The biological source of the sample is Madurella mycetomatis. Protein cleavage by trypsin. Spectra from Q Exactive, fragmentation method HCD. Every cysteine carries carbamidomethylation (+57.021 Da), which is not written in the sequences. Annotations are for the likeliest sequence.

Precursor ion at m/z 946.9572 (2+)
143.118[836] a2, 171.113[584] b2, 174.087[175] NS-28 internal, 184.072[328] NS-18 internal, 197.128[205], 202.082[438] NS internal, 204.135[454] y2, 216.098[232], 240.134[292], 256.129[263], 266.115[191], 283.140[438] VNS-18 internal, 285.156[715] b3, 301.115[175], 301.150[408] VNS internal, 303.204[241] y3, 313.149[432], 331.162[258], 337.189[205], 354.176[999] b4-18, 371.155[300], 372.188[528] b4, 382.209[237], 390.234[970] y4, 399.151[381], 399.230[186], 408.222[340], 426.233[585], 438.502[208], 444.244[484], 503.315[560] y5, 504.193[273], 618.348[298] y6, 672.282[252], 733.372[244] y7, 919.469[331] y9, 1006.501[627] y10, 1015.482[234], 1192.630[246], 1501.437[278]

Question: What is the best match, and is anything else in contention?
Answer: AVNSVDDSVSSVDDLSVGK
Confidence: 99%

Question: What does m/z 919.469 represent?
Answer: That's y9 at m/z 919.469, in other words the last 9 residues (SVDDLSVGK), charge 1+.

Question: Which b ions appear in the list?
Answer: b2, b3 and b4.

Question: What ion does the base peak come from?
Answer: m/z 354.176 is b4-18: the first 4 residues (AVNS), charge 1+ after loss of water.

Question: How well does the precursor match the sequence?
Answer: With a calculated m/z of 946.9578, the error comes to -0.7 ppm.